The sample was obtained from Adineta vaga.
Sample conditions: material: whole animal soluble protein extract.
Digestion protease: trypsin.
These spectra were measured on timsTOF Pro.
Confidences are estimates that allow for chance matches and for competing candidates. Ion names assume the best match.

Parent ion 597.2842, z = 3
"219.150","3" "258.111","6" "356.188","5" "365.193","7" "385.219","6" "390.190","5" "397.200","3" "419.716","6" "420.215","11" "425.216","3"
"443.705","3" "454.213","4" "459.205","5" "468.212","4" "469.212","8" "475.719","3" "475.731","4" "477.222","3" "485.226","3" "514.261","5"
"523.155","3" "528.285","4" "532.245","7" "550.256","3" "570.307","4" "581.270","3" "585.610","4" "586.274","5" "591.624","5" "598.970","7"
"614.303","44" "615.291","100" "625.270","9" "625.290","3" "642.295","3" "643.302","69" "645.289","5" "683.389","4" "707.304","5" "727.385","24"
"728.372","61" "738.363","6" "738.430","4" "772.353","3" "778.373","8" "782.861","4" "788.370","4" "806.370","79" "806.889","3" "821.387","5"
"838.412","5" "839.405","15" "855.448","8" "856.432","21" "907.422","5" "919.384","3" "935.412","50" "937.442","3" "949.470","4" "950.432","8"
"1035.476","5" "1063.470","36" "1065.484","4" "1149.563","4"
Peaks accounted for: 806.370 -> b6, 643.302 -> b5, 935.412 -> b7, 614.303 -> y5, 1063.470 -> b8, 727.385 -> y6, 855.448 -> y7, 778.373 -> a6, 532.245 -> b8^2+, 258.111 -> int. EQ, 385.219 -> b3, 419.716 -> y7-17^2+, 1035.476 -> a8, 838.412 -> y7-17, 514.261 -> b4, 907.422 -> a7, 459.205 -> b7-18^2+, 788.370 -> b6-18, 468.212 -> b7^2+, 425.216 -> int. LNNT(-18.01), 625.290 -> b5-18
Leading candidate: DIREEYEQLNNT(-18.01)QR
Estimated probability: 0.85
Also possible: something unlisted (confidence 0.15)
PTMs: dehydration on T12 | Theoretical neutral mass: 1788.8391 Da | Bond coverage: 7 of 13 | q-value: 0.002 | Neutral mass: 1788.831 Da | Order not fixed by the main ion series: D1-R3, N10-R14